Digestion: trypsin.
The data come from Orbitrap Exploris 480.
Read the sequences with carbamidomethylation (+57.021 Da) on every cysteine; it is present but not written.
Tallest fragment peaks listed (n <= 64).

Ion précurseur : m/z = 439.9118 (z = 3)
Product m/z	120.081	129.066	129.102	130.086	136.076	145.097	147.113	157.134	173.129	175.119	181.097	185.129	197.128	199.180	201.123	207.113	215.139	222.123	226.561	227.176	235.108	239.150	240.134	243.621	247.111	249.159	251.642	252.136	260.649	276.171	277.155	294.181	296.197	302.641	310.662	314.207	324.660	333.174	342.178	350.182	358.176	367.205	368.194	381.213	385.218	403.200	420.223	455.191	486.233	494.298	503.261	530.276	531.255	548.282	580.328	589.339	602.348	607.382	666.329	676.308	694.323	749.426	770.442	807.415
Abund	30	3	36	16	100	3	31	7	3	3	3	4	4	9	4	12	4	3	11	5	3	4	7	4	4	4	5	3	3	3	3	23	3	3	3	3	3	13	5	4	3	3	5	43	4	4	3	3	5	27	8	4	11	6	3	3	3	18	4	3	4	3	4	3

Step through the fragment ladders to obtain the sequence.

The precursor's neutral mass is 1316.714 Da, given m/z 439.9118 and charge 3+.

From a start of water plus a proton (19.018), the y ions read from the C-terminal end:
y1 147.113: +128.095 = K
y2 294.181: +147.068 = F
y3 381.213: +87.032 = S
y4 494.298: +113.085 = L/I
y5 607.382: +113.084 = L/I
y6 770.442: +163.060 = Y
Delta (MH+ - last y): 547.28 = a gap, left open

Reading from the N-terminal end, the b series starts at a proton (1.007):
b? 385.218: +384.211 = a gap, left open
b? 548.282: +163.064 = Y

So far the sequence reads <gap 384.211>YYLLSFK, with masses in place of the unread parts. Each L may be isoleucine.

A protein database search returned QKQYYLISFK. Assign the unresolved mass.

384.211 = QKQ (calculated 384.212)
Its calculated mass is 1316.713 Da, and the precursor gives 1316.714.

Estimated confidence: 99%
Peak assignments: 147.11: y1, 294.18: y2, 381.21: y3, 494.30: y4, 607.38: y5, 770.44: y6, 385.22: b3, 548.28: b4, 129.10: y1-H2O, 130.09: y1-NH3, 276.17: y2-H2O, 277.16: y2-NH3, 239.15: b2-H2O, 240.13: b2-NH3, 120.08: b2-H2O^2, 367.21: b3-H2O, 368.19: b3-NH3, 530.28: b4-H2O, 531.26: b4-NH3, 694.32: b5-NH3, 173.13: int. IS-CO, 199.18: int. LI-CO, 201.12: int. IS, 207.11: int. SF-CO, 227.18: int. LI, 235.11: int. SF, 296.20: int. LIS-H2O, 314.21: int. LIS, 420.22: int. KQY, 455.19: int. QYY, 136.08: immonium Y